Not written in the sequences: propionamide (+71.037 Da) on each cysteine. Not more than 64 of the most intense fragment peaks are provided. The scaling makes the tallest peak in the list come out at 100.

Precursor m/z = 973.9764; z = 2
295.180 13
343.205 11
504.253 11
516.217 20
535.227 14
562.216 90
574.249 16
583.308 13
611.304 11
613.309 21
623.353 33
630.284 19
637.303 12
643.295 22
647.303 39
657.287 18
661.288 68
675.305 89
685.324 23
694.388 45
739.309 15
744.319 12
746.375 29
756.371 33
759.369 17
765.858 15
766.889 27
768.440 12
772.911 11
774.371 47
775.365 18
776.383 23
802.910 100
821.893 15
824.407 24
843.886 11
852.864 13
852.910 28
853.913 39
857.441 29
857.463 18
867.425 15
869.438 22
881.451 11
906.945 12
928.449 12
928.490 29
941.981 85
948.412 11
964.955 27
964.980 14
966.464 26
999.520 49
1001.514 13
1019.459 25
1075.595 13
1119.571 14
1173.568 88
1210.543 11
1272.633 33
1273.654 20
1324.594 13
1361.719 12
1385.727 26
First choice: IEGDM(ox)IVCAAYAHELPK
P(correct): 99%
Precursor error: +5.4 ppm
Cleavages seen: 11 of 16
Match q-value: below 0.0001
From protein: Large ribosomal subunit protein uL18 (RPL5, P46777)
Position in protein: 69-85
Species: Homo sapiens
Neutral mass: 1945.938 Da
Residues the ladder does not order: I1-E2, H13-K17
Peak labels: b5 (562.216), b6-CH4SO (611.304), y5 (623.353), a6 (647.303), b6-H2O (657.287), b6 (675.305), y6 (694.388), a7 (746.375), b7-H2O (756.371), y13++ (766.889), b7 (774.371), y14++ (824.407), y15-H2O++ (843.886), y15++ (852.910), y7 (857.441), y8 (928.490), b8 (948.412), parent-H2O++ (964.955), y9 (999.520), b9 (1019.459), y10 (1173.568), y11 (1272.633), b12 (1324.594), y12 (1385.727)

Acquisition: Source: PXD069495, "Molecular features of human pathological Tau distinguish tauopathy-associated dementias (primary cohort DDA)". The sample was sourced from Homo sapiens. Experimental condition: material: cerebral cortex; clinical group: Alzheimer disease; extract: sarkosyl-insoluble fraction. Enzyme: trypsin. Note that the instrument was timsTOF Pro.